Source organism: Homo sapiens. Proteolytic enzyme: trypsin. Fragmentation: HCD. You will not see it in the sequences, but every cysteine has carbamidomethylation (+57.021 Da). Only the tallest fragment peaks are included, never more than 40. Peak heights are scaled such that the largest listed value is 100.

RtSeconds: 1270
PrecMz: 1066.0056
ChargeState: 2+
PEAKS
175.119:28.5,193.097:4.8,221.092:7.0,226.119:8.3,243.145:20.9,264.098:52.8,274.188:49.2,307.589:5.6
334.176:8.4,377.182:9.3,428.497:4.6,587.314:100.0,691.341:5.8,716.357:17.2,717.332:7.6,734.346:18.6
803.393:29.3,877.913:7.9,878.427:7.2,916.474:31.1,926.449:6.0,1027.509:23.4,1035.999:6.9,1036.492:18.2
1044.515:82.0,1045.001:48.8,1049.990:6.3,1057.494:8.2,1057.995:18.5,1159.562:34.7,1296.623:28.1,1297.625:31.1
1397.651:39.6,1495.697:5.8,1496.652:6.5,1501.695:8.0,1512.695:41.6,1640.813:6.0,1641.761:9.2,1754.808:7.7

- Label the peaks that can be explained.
  175.119 [y1], 243.145 [int NK], 264.098 [b2], 274.188 [y2], 377.182 [b3], 587.314 [y5], 716.357 [y6], 734.346 [b6], 803.393 [y7], 877.913 [y15++], 916.474 [y8], 1027.509 [y9-NH3], 1057.494 [prec-NH3++], 1057.995 [prec-NH3++ isotope], 1159.562 [y10], 1296.623 [y11], 1297.625 [y11 isotope], 1397.651 [y12], 1512.695 [y13], 1641.761 [b14], 1754.808 [y15]

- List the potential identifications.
  [Carbamyl]-GYLNKDTHDQLSEPSEVR (high)